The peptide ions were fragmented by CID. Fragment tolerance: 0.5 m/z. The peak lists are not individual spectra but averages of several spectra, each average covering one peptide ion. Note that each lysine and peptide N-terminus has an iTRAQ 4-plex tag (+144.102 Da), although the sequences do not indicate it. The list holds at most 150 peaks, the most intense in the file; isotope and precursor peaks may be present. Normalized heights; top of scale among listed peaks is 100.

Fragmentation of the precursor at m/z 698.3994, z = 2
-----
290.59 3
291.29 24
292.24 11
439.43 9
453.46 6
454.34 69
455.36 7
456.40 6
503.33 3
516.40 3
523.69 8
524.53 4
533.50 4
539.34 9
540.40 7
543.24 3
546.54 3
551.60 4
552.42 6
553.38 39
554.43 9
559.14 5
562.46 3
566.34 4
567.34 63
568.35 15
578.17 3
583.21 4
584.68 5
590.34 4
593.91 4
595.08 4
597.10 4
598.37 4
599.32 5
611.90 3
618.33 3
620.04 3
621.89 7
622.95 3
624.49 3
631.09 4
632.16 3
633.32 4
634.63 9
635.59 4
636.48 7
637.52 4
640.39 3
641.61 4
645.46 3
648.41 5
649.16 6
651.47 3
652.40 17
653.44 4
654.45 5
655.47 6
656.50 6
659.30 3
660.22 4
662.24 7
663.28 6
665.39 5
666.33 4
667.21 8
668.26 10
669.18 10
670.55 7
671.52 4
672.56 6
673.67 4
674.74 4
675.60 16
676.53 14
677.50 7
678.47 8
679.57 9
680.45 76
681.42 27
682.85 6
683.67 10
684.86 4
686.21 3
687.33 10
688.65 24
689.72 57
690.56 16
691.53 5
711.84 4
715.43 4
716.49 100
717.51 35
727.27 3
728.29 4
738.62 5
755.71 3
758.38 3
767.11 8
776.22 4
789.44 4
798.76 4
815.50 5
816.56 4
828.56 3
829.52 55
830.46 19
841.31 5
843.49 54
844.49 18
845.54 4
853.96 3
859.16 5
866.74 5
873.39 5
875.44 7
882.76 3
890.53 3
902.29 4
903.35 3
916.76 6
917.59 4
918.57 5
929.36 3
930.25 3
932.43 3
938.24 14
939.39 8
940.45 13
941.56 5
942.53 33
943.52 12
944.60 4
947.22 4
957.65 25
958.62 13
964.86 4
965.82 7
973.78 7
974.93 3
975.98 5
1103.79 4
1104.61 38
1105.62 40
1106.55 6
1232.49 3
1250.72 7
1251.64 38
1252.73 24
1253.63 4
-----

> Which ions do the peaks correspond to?
y1+ +K 291.29, y2+ +Y 454.34, y3+ +V 553.38, y4+ +Y 716.49, y5+ +L 829.52, y6+ +Q 957.65, y7+ +F 1104.61, b1+ +F 292.24, b2+ +F 439.43, b3+ +Q 567.34, b4+ +L 680.45, b5+ +Y 843.49, b6+ +V 942.53, b7+ +Y 1105.62, a3+ 539.34, a4+ 652.40, parent-H2O++ 689.72, y2+ 13C 455.36, y3+ 13C 554.43, b3+ 13C 568.35, b4+ 13C 681.42, y4+ 13C 717.51, y5+ 13C 830.46, b5+ 13C 844.49, b6+ 13C 943.52, y6+ 13C 958.62, b7+ 13C 1106.55

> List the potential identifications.
FFQLYVYK
Confidence: 99%

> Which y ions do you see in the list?
y1, y2, y3, y4, y5, y6 and y7.

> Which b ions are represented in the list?
b1, b2, b3, b4, b5, b6 and b7.